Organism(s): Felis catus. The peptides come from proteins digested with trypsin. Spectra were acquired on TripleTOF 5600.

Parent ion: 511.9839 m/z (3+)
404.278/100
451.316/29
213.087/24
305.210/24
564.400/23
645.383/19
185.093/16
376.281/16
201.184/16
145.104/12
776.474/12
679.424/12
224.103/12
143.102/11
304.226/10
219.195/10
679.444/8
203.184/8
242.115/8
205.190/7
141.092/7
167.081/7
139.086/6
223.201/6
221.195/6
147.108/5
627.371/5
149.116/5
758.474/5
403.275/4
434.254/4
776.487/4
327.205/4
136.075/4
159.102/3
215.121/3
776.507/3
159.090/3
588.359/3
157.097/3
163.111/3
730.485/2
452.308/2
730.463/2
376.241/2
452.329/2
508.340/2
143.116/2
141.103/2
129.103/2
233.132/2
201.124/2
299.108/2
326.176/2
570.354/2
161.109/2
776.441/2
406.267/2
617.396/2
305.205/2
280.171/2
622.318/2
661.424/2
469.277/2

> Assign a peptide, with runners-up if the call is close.
(itraq8)-VPSGLPDLK(itraq8)
Certainty: almost certain

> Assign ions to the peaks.
b1 at 404.28, y1 at 451.32, int. PD at 213.09, cleaved tag at 305.21, y2 at 564.40, b4 at 645.38, int. PS at 185.09, a1 at 376.28, y3 at 679.42, int. PSG-H2O at 224.10, int. PSG at 242.12, int. PS-H2O at 167.08, b4-H2O at 627.37, b5 at 758.47, y4 at 776.49, b3 at 588.36, int. PS-CO at 157.10, b3-H2O at 570.35